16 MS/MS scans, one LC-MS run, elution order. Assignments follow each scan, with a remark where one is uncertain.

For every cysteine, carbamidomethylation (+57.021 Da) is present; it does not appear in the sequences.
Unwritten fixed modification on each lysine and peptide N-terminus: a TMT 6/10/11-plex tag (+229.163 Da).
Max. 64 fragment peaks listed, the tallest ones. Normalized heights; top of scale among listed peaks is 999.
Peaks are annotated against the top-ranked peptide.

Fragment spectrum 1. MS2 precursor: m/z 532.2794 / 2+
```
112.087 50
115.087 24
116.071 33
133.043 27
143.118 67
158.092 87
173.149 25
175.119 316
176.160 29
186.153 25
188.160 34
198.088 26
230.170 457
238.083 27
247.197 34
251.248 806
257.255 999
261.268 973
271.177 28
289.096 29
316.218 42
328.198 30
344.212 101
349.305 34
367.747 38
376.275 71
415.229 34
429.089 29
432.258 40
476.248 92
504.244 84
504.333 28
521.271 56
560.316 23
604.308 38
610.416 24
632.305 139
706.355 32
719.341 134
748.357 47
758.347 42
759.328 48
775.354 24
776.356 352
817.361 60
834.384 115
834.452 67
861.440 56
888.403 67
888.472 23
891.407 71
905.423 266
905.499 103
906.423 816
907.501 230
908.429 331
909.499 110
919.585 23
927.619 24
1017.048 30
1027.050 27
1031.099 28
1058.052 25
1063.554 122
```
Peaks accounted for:
y1 +R 175.119
y4 +SGI 432.258
y5 +Q 560.316
b1 +N 344.212
b2 +C 504.244
b3 +Q 632.305
b4 +S 719.341
b5 +G 776.356
y1-NH3 158.092
y2-NH3 271.177
y3-NH3 328.198
y4-NH3 415.229
b5-H2O 758.347
b5-NH3 759.328
a1 316.218
a2 476.248
a3 604.308
a5 748.357
prec 1063.554
immonium R-NH3 112.087
immonium C(cam) 133.043
whole tag 230.170
Plausible peptides:
  NCQSGIR (90%)
Calculated monoisotopic mass: 1062.5443 Da; Cleavages seen: 6 of 6; Protein: SCP domain-containing protein (MGAL_10B089594, A0A8B6ETA0); Order taken from the database: none

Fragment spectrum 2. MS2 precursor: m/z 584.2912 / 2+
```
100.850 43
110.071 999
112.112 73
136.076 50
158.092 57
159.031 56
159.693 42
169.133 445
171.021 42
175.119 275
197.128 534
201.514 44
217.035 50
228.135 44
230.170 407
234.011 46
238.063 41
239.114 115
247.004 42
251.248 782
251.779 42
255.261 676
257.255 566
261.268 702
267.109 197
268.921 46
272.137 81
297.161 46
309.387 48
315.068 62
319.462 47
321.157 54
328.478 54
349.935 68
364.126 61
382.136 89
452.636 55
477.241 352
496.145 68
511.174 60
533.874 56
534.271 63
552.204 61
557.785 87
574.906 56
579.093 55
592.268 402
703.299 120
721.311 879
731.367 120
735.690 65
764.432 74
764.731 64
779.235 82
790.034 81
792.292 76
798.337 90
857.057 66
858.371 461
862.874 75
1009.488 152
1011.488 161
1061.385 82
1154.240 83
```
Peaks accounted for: no ion series assigned
Plausible peptides: no confident match

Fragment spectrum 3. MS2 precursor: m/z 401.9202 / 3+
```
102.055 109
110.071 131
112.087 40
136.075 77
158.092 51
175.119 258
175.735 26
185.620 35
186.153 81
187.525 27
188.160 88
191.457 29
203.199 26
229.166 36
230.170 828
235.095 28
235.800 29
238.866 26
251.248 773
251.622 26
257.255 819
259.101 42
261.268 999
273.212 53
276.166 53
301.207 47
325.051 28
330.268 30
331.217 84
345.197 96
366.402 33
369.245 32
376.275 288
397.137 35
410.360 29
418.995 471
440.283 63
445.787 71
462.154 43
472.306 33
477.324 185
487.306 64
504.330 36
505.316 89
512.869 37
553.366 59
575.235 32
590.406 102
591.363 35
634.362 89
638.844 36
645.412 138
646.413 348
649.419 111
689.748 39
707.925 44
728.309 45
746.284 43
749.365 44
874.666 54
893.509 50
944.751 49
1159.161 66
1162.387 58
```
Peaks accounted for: no ion series assigned
Plausible peptides: unidentified

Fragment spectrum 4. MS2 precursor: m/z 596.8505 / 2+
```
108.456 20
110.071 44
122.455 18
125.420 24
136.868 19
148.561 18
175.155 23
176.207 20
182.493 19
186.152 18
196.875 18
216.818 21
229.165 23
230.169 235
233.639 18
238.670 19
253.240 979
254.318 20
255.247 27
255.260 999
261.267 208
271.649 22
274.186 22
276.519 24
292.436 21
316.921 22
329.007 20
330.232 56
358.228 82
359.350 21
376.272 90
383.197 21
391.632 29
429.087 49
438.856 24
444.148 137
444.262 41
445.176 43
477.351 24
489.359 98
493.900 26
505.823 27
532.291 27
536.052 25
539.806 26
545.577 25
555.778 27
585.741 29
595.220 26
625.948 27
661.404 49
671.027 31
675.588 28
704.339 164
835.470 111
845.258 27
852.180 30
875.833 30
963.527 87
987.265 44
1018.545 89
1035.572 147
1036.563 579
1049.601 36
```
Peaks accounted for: no ion series assigned
Plausible peptides: unknown

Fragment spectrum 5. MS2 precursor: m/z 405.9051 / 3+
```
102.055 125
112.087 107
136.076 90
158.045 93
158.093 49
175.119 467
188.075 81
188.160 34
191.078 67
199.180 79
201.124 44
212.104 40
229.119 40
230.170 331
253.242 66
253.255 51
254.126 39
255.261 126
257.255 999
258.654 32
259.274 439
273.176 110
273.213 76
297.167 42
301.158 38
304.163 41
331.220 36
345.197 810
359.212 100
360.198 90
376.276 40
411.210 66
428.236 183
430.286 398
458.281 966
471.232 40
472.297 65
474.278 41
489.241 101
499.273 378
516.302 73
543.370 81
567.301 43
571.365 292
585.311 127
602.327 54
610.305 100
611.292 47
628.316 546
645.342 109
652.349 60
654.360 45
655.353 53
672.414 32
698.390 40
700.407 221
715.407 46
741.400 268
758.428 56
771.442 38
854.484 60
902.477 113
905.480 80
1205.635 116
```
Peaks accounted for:
y1 +R 175.119
y3 +AN 360.198
y5 +EI 602.327
y6 +R 758.428
b1 +D 345.197
b2 +I 458.281
y1-NH3 158.093
y6-NH3 741.400
y7-NH3 854.484
a2 430.286
immonium E 102.055
immonium R-NH3 112.087
whole tag 230.170
Plausible peptides:
  DIREIANR (60%)

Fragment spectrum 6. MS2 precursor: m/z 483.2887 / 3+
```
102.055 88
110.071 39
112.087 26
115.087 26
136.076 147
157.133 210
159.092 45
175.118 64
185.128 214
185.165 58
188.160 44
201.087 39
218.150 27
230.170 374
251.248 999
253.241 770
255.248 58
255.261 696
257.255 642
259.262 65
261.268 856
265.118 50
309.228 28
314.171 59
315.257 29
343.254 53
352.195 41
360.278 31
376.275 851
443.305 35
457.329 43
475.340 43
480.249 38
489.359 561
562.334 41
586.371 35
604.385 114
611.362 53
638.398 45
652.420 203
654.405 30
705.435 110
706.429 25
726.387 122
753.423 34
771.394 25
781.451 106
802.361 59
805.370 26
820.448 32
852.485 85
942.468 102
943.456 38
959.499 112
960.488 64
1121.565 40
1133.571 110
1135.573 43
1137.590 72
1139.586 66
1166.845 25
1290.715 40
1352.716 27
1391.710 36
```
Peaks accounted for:
y1 +K 376.275
y2 +L 489.359
y3 +D 604.385
y4 +T 705.435
b1 +L 343.254
b6 959.499
b6^2 480.249
y3-H2O 586.371
b6-NH3 942.468
a1 315.257
immonium E 102.055
immonium R-NH3 112.087
whole tag 230.170
Plausible peptides:
  LREDTDLK (95%)
Calculated monoisotopic mass: 1446.8448 Da; Cleavages seen: 5 of 7; Protein: Nesprin-1 (MGAL_10B088968, A0A8B6F2T3); Order taken from the database: R2-D4

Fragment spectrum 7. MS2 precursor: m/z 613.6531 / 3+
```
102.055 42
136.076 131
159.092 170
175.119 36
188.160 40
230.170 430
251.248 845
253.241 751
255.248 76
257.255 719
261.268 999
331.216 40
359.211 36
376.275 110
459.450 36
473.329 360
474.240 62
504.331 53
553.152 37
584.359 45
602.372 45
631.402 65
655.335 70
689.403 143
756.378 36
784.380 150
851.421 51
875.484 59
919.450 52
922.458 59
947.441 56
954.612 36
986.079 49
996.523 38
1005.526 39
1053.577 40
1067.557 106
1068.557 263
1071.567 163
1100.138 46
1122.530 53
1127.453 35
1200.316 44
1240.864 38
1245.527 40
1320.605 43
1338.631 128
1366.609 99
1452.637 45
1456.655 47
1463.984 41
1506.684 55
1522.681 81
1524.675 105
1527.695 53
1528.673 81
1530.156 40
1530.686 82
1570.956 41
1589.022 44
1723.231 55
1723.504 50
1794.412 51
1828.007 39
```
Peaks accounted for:
y1 +K 376.275
y2 +P 473.329
y3 +E 602.372
y4 +S 689.403
y5 +W 875.484
y3-H2O 584.359
b5-NH3 655.335
b6-NH3 784.380
b7-NH3 947.441
immonium E 102.055
immonium Y 136.076
immonium W 159.092
whole tag 230.170
Plausible peptides:
  GGGRDEYWSEPK (90%)
Calculated monoisotopic mass: 1837.9365 Da; Cleavages seen: 5 of 11; Order taken from the database: G1-Y7

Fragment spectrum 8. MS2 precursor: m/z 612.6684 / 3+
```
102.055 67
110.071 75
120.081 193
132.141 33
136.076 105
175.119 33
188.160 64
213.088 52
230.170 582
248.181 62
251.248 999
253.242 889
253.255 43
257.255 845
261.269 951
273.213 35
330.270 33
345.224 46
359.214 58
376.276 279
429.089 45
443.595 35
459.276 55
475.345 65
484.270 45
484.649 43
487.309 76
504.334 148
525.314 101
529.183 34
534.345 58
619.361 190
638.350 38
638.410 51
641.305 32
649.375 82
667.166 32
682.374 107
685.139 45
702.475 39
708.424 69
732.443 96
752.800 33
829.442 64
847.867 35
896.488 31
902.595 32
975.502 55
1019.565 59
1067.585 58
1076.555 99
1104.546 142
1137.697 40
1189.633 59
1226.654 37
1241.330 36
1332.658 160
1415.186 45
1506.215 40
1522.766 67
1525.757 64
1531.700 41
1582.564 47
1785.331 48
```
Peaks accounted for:
y1 +K 376.276
y2 +Q 504.334
y3 +D 619.361
y4 +I 732.443
b6 975.502
b7 +E 1104.546
b9 +ID 1332.658
y2-NH3 487.309
b2-NH3 484.270
b4-NH3 682.374
b5-NH3 829.442
a7 1076.555
immonium E 102.055
immonium F 120.081
whole tag 230.170
Plausible peptides:
  DRPTFEEIDQK (90%)
Calculated monoisotopic mass: 1834.9831 Da; Cleavages seen: 5 of 10; Protein: non-specific protein-tyrosine kinase (MGAL_10B005120, A0A8B6CWM8); Order taken from the database: D1-E6

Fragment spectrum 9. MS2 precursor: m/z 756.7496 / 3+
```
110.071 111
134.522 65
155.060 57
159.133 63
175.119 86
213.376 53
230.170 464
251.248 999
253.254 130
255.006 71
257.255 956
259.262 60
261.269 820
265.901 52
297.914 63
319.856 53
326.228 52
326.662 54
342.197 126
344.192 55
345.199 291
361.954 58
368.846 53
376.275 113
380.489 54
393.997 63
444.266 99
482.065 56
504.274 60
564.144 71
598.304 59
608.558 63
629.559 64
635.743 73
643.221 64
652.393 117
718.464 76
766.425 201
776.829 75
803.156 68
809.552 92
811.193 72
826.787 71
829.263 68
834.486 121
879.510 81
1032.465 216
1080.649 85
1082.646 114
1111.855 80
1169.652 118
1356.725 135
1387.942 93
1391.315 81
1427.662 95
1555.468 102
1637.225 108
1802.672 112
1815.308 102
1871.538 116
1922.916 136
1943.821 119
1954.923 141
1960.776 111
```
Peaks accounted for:
y1 +K 376.275
y3 +FE 652.393
y4 +N 766.425
y5 +I 879.510
b1 +D 345.199
b2 +V 444.266
b7 1032.465
whole tag 230.170
Plausible peptides:
  DVQSEEDKINFEK (90%)
Calculated monoisotopic mass: 2267.2254 Da; Cleavages seen: 7 of 12; Protein: CD2 antigen cytoplasmic tail-binding protein 2 (MGAL_10B016809, A0A8B6HNC4); Order taken from the database: Q3-D7, F11-E12

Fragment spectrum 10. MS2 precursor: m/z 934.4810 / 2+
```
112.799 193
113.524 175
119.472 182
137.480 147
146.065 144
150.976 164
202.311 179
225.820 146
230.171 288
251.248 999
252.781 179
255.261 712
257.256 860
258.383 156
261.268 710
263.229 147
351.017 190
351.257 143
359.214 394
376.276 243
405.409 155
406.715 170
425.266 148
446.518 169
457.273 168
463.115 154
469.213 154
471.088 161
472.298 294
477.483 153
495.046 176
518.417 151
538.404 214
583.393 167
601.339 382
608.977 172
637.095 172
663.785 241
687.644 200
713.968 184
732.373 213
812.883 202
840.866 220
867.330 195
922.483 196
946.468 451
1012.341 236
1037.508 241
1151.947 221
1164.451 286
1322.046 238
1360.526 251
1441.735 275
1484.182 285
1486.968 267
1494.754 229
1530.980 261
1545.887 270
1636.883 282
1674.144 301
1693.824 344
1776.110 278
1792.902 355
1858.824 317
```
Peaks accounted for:
y1 +K 376.276
y6 922.483
y7 +D 1037.508
b1 +E 359.214
b2 +L 472.298
b3 +E 601.339
b4 +M 732.373
b6 +VD 946.468
whole tag 230.171
Plausible peptides:
  ELEMVDGSCEIK (90%)
Calculated monoisotopic mass: 1866.9473 Da; Cleavages seen: 7 of 11; Order taken from the database: G7-I11

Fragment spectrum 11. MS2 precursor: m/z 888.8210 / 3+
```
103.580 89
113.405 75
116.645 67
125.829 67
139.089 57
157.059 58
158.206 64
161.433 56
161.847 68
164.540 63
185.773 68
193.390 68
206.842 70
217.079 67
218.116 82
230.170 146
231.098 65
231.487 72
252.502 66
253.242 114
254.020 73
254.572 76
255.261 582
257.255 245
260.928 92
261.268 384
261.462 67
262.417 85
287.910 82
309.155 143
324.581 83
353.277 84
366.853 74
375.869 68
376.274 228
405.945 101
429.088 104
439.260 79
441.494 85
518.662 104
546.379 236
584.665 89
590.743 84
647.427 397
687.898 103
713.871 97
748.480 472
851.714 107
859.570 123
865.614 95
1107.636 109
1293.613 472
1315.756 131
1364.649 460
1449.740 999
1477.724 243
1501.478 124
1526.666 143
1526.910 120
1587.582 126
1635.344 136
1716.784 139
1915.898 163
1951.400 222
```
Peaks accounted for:
y1 +K 376.274
y3 +GL 546.379
y4 +T 647.427
y5 +T 748.480
b8 1293.613
b9 +A 1364.649
b10 +I 1477.724
a10 1449.740
whole tag 230.170
Plausible peptides:
  EEREYEVEAIPTQITTGLK (85%)
Calculated monoisotopic mass: 2663.4424 Da; Cleavages seen: 7 of 18; Protein: Uncharacterized protein (MGAL_10B029061, A0A8B6CEW4); Order taken from the database: E1-E8, P11-I14, G17-L18

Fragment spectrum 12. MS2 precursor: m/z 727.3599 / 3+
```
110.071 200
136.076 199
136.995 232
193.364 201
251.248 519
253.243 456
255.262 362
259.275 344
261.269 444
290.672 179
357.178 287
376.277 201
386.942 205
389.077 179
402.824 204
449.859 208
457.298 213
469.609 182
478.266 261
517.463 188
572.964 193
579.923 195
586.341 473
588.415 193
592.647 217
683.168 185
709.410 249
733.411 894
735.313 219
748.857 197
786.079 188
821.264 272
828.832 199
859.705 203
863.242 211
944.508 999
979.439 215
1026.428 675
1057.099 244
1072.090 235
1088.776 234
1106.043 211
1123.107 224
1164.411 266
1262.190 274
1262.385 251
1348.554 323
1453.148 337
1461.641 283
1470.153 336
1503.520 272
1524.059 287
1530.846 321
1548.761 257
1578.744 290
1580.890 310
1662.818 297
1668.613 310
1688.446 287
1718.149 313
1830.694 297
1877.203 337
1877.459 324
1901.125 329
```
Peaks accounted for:
y6 735.313
y8 +YQ 1026.428
b2 +VQ 457.298
b3 +E 586.341
b4 +F 733.411
b6 +PN 944.508
immonium Y 136.076
Plausible peptides:
  VQEFPNPIYQVEDCGR (75%)

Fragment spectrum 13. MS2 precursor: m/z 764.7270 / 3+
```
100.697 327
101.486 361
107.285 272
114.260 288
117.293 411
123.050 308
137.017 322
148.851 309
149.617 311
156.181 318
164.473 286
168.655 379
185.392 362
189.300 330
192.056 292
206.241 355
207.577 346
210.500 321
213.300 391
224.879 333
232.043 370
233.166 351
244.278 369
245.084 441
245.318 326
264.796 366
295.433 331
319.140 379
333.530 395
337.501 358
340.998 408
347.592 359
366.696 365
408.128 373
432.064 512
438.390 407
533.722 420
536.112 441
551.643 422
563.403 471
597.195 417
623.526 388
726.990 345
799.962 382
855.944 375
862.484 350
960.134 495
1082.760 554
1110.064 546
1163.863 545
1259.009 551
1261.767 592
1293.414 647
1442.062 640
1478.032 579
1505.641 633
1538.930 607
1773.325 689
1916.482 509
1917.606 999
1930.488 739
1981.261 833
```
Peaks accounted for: no ion series assigned
Plausible peptides: no peptide assigned

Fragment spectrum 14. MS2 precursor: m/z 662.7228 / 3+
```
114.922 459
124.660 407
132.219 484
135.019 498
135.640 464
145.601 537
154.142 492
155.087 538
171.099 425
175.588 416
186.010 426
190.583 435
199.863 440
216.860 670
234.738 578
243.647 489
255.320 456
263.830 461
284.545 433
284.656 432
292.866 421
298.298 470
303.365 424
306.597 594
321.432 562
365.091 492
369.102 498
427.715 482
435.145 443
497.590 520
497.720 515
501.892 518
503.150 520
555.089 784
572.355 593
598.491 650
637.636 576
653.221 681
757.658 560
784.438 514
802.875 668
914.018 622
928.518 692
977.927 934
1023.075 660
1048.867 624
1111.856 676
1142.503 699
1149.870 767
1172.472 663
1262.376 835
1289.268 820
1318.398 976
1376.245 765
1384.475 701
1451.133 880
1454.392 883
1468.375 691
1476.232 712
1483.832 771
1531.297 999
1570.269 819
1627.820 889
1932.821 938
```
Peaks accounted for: no ion series assigned
Plausible peptides: unidentified

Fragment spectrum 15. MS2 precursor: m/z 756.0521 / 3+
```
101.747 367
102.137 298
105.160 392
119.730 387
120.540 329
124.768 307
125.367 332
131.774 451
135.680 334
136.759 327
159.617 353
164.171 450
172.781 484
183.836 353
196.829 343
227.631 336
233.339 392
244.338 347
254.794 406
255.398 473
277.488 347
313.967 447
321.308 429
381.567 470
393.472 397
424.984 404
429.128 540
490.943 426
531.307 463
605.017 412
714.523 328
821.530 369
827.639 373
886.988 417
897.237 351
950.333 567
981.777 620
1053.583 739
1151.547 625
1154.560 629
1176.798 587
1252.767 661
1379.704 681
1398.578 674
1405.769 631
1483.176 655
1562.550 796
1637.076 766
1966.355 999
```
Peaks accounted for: no ion series assigned
Plausible peptides: not identified

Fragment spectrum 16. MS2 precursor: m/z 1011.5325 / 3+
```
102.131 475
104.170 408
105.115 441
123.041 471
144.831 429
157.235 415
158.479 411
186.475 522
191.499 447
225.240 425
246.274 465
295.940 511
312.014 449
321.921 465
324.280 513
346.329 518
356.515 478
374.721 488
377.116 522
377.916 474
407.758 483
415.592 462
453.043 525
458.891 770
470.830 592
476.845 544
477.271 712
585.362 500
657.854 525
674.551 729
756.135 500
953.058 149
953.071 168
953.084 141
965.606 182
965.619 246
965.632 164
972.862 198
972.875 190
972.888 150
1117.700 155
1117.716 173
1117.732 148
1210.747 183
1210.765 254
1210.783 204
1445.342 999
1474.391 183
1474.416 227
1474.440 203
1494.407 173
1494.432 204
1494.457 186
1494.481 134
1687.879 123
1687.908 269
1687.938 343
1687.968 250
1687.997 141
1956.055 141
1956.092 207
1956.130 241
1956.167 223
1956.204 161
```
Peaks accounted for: no ion series assigned
Plausible peptides: no reliable match

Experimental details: Sample: Mytilus galloprovincialis. Recorded for this sample: run type: fraction series; material: gills; mixed conditions: control, solvent control (acetone) and TDCPP 10 µg/L at 7 and 28 days; extract: high pH reversed-phase peptide fraction; fraction: fraction 3. For digestion, trypsin was used. Which instrument? LTQ Orbitrap Elite.